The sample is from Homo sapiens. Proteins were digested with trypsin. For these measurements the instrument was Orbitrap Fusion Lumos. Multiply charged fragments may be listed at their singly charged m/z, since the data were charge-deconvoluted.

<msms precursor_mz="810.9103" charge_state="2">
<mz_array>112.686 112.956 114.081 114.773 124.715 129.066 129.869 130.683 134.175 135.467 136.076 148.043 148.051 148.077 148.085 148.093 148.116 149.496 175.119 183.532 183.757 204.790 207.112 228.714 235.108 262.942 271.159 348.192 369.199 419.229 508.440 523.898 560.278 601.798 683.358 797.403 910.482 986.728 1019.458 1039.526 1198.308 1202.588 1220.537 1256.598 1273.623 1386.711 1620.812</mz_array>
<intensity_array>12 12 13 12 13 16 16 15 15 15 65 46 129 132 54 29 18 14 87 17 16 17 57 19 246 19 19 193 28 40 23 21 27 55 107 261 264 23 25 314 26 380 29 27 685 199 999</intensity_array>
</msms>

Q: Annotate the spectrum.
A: y1 +R (175.12), y2 +H[Carbamidomethyl] (369.20), y5 +SVQ (683.36), y6 +N (797.40), y7 +L (910.48), y8 +E (1039.53), y9 +Y (1202.59), y9++ (601.80), y10 +A (1273.62), y11 +I (1386.71), b2 +AY (235.11), b3 +I (348.19), b4 +A (419.23), y10-NH3 (1256.60), a2 (207.11), precursor (1620.81), imm(Y) (136.08)

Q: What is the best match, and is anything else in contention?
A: AYIAYELNSVQH[Carbamidomethyl]R
Confidence: 90%
Alternatives: n/a

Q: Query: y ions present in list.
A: y1, y2, y5, y6, y7, y8, y9, y10 and y11.

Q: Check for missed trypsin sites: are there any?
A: Missed cleavages: none.

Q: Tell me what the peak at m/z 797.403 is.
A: The peak at m/z 797.403 comes from y6, that is, the last 6 residues (NSVQHR), charge 1+.

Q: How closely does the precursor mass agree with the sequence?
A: Error in ppm: +0.3 (calculated m/z 810.9101).